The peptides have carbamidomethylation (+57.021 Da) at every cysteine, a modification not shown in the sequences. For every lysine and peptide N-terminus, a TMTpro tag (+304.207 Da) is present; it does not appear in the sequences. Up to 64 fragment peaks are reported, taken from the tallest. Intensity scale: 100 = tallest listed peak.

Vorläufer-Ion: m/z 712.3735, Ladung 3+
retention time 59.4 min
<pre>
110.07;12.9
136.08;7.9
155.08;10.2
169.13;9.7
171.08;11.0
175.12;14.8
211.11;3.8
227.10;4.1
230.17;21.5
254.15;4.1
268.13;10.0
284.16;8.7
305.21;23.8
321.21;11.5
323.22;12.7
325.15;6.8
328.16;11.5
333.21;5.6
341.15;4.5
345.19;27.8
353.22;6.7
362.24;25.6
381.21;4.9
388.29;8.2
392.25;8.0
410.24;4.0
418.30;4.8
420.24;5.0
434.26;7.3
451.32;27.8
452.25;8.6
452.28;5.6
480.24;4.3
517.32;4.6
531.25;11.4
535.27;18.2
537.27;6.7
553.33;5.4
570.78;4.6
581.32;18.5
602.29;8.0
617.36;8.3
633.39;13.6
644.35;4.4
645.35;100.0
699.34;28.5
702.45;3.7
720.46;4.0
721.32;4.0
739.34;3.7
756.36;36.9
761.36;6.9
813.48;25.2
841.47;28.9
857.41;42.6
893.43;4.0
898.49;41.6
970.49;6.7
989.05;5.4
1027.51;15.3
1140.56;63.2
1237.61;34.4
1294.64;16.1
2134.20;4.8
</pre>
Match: GP(+15.99)P(+15.99)GPVGPP(+15.99)GLTGPAGEP(+15.99)GR
Confidence: 75%
Could also be: anything else - 25%
Peak identities: int(GP) 155.08 | int(P(+15.99)G) 171.08 | y1 175.12 | int(PP(+15.99)) 211.11 | int(P(+15.99)P(+15.99)) 227.10 | int(P(+15.99)GP) 268.13 | intact tag 305.21 | int(GPP(+15.99)G) 325.15 | y3-NH3 328.16 | y3 345.19 | b1 362.24 | int(PP(+15.99)GL) 381.21 | int(P(+15.99)P(+15.99)GPV) 480.24 | y5 531.25 | int(P(+15.99)P(+15.99)GPVG) 537.27 | y12^2 570.78 | y6 602.29 | a4 617.36 | b4 645.35 | y7 699.34 | y8-NH3 739.34 | y8 756.36 | a6 813.48 | b6 841.47 | y9 857.41 | b7 898.49 | y10 970.49 | y11 1027.51 | y12 1140.56 | y13 1237.61 | y14 1294.64

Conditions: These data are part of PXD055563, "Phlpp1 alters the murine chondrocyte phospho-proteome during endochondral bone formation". Taxonomy: Mus musculus. Experimental condition: material: chondrocytes; extract: total protein (unenriched); fraction: 09. Enzymatic digestion was performed using trypsin. Acquisition instrument: Orbitrap Fusion Lumos.